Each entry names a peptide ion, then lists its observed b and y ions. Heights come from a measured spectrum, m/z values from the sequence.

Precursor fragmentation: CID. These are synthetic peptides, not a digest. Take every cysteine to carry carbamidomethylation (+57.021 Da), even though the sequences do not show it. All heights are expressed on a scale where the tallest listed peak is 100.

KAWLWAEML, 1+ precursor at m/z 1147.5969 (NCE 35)
386.219 <2> "b3"
499.303 <9> "b4"
649.301 <2> "y5"
685.382 <16> "b5"
756.419 <24> "b6"
762.385 <2> "y6"
885.462 <48> "b7"
948.465 <3> "y7"
1016.502 <100> "b8"
1019.502 <2> "y8"

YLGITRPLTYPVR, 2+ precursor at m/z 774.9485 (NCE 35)
277.155 <9> "b2"
334.176 <12> "b3"
371.240 <11> "y3"
401.235 <2> "b7 2+"
447.260 <3> "b4"
457.777 <1> "b8 2+"
501.298 <3> "y8 2+"
534.303 <12> "y4"
548.308 <1> "b5"
551.822 <4> "y9 2+"
589.832 <2> "b10 2+"
608.364 <2> "y10 2+"
635.351 <10> "y5"
636.875 <5> "y11 2+"
638.358 <2> "b11 2+"
687.893 <5> "b12 2+"
693.417 <3> "y12 2+"
704.409 <29> "b6"
748.435 <6> "y6"
801.462 <3> "b7"
845.488 <100> "y7"
914.546 <6> "b8"
1015.594 <13> "b9"
1102.637 <2> "y9"
1178.657 <36> "b10"
1374.778 <37> "b12"

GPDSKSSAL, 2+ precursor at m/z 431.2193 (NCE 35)
132.102 <23> "y1"
155.081 <22> "b2"
203.139 <23> "y2"
243.121 <1> "b5 2+"
253.153 <1> "y5 2+"
270.108 <40> "b3"
286.637 <1> "b6 2+"
290.171 <5> "y3"
330.153 <8> "b7 2+"
354.182 <9> "y7 2+"
357.140 <65> "b4"
365.672 <47> "b8 2+"
377.203 <8> "y4"
402.709 <64> "y8 2+"
485.235 <16> "b5"
505.298 <23> "y5"
572.267 <10> "b6"
592.330 <58> "y6"
659.299 <27> "b7"
707.357 <100> "y7"
730.337 <100> "b8"

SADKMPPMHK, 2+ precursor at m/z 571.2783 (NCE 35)
274.103 <5> "b3"
284.172 <3> "y2"
402.198 <21> "b4"
415.212 <2> "y3"
429.696 <2> "b8 2+"
434.730 <15> "y7 2+"
492.244 <20> "y8 2+"
498.225 <24> "b9 2+"
512.265 <9> "y4"
527.762 <4> "y9 2+"
533.239 <57> "b5"
609.318 <100> "y5"
630.292 <5> "b6"
727.344 <2> "b7"
740.358 <38> "y6"
858.385 <14> "b8"
868.453 <5> "y7"
983.480 <3> "y8"
995.444 <16> "b9"

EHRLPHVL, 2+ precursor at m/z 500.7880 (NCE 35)
231.170 <5> "y2"
267.109 <3> "b2"
368.229 <3> "y3"
385.706 <34> "b6 2+"
423.210 <4> "b3"
435.241 <100> "b7 2+"
436.267 <31> "y7 2+"
465.282 <17> "y4"
536.294 <9> "b4"
578.366 <2> "y5"
633.347 <2> "b5"
734.467 <6> "y6"
770.406 <10> "b6"
869.474 <2> "b7"

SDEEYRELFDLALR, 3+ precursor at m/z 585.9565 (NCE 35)
175.119 <7> "y1"
203.066 <10> "b2"
236.666 <1> "y4 2+"
288.203 <13> "y2"
294.179 <2> "y5 2+"
332.109 <6> "b3"
359.240 <42> "y3"
367.713 <16> "y6 2+"
390.662 <4> "b6 2+"
424.255 <3> "y7 2+"
455.183 <30> "b7 2+"
461.151 <7> "b4"
472.324 <63> "y4"
488.777 <8> "y8 2+"
511.725 <68> "b8 2+"
566.827 <10> "y9 2+"
624.215 <3> "b5"
642.773 <41> "b10 2+"
648.359 <21> "y10 2+"
699.315 <15> "b11 2+"
712.880 <37> "y11 2+"
734.420 <100> "y6"
777.402 <66> "y12 2+"
780.316 <7> "b6"
791.375 <7> "b13 2+"
834.915 <8> "y13 2+"
847.504 <3> "y7"
909.358 <14> "b7"
976.546 <2> "y8"
1022.443 <25> "b8"
1169.511 <3> "b9"
1284.538 <2> "b10"

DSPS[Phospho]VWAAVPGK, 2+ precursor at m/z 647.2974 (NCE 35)
204.134 <3> "y2"
300.119 <2> "b3"
301.187 <100> "y3"
400.255 <26> "y4"
471.293 <27> "y5"
542.330 <19> "y6"
546.268 <6> "y10 2+"
566.186 <7> "b5"
589.784 <15> "y11 2+"
728.409 <44> "y7"
752.265 <3> "b6"
823.302 <7> "b7"
827.477 <4> "y8"
894.339 <9> "b8"
993.408 <55> "b9"
994.476 <20> "y9"
1090.460 <1> "b10"
1091.529 <2> "y10"
1147.482 <4> "b11"

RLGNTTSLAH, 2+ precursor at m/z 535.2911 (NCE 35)
156.077 <10> "y1"
227.114 <9> "y2"
340.198 <2> "y3"
427.230 <3> "y4"
643.352 <3> "b6"
730.384 <7> "b7"
843.468 <26> "b8"
913.474 <2> "y9"
914.505 <100> "b9"

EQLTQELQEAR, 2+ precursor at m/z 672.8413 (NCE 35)
246.156 <36> "y2"
258.108 <11> "b2"
308.674 <2> "y5 2+"
371.193 <15> "b3"
375.199 <81> "y3"
437.225 <17> "y7 2+"
472.240 <11> "b4"
487.749 <23> "y8 2+"
503.257 <87> "y4"
544.291 <24> "y9 2+"
600.299 <8> "b5"
608.320 <4> "y10 2+"
616.341 <77> "y5"
729.341 <8> "b6"
745.384 <100> "y6"
842.425 <14> "b7"
873.442 <81> "y7"
970.484 <10> "b8"
974.490 <89> "y8"
1087.574 <36> "y9"
1099.527 <11> "b9"
1170.564 <17> "b10"